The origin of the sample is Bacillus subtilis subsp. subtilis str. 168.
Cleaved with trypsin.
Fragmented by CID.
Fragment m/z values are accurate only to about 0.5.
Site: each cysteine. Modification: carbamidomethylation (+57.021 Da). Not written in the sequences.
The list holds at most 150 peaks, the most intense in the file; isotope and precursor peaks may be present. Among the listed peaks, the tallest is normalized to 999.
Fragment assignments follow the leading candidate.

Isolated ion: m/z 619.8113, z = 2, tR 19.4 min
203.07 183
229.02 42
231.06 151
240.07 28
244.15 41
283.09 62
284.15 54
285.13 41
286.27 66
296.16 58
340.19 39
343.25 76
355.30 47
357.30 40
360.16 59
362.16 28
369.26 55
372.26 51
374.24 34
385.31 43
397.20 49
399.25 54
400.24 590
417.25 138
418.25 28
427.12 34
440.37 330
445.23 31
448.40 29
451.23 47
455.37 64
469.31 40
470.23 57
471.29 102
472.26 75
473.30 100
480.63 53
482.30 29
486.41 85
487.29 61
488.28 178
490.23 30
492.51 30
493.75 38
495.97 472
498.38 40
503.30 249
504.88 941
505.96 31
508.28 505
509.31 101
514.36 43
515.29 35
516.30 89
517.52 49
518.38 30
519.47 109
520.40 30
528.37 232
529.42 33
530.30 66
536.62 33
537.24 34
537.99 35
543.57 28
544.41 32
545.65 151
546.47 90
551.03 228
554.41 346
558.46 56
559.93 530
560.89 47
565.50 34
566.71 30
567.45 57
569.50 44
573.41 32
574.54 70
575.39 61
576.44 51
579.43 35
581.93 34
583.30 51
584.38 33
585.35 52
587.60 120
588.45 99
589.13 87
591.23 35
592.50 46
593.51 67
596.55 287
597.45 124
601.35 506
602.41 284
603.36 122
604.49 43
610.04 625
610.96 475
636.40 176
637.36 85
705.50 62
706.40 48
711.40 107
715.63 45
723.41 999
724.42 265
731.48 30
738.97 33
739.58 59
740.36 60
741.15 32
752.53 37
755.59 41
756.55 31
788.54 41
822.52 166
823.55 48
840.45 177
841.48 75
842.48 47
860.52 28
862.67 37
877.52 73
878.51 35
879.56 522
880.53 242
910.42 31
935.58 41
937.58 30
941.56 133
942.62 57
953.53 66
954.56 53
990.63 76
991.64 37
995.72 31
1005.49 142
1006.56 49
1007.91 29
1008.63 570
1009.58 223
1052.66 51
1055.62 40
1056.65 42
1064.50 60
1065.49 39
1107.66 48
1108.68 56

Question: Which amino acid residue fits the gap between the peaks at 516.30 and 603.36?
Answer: The match is serine (S): gap 87.06, residue mass 87.03.

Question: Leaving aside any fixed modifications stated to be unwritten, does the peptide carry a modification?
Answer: None.

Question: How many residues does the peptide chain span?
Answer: Its length is 11 residues.

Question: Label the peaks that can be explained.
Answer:
| m/z | ion |
|---|---|
| 451.23 | y3 |
| 508.28 | y4 |
| 636.40 | y5 |
| 723.41 | y6 |
| 822.52 | y7 |
| 879.56 | y8 |
| 440.37 | y8 2+ |
| 1008.63 | y9 |
| 504.88 | y9 2+ |
| 1107.66 | y10 |
| 554.41 | y10 2+ |
| 231.06 | b2 |
| 360.16 | b3 |
| 417.25 | b4 |
| 516.30 | b5 |
| 603.36 | b6 |
| 731.48 | b7 |
| 788.54 | b8 |
| 935.58 | b9 |
| 1064.50 | b10 |
| 399.25 | b4-H2O |
| 585.35 | b6-H2O |
| 203.07 | a2 |
| 488.28 | a5 |
| 418.25 | b4 iso1 |
| 509.31 | y4 iso1 |
| 604.49 | b6 iso1 |
| 637.36 | y5 iso1 |
| 724.42 | y6 iso1 |
| 823.55 | y7 iso1 |
| 880.53 | y8 iso1 |
| 1009.58 | y9 iso1 |
| 1065.49 | b10 iso1 |

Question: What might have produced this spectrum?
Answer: MVEGVSKGFER
Probability correct: 99%
Competing matches: none found

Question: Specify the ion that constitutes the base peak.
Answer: mz=723.41; ion=y6; description=the last 6 residues (SKGFER), charge 1+